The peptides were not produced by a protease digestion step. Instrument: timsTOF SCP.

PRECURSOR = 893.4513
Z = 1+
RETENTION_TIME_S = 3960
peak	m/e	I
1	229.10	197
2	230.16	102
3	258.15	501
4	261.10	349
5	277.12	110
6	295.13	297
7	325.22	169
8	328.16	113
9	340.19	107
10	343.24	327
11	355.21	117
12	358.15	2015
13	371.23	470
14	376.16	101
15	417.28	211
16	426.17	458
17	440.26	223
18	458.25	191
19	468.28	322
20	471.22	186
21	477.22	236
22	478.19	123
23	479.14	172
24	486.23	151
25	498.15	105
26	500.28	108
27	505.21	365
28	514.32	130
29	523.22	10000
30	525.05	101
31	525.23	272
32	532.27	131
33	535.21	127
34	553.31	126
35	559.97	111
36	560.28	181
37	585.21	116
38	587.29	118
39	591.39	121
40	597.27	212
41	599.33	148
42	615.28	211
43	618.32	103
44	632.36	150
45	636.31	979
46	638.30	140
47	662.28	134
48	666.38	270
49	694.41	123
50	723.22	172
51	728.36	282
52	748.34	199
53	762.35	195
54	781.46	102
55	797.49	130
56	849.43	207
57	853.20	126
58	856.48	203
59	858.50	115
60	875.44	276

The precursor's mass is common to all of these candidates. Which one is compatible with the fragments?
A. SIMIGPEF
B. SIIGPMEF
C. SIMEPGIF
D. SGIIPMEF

SGIIPMEF, option D.

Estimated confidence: near certain
Peak assignments: y2 (295.13) | y3 (426.17) | y4 (523.22) | y5 (636.31) | b3 (258.15) | b4 (371.23) | b5 (468.28) | b6 (599.33) | b7 (728.36) | y2-H2O (277.12) | y4-H2O (505.21) | y5-H2O (618.32) | a3 (230.16) | a4 (343.24) | parent-H2O (875.44) | PM internal (229.10) | ME internal (261.10) | PME internal (358.15) | IPME internal (471.22)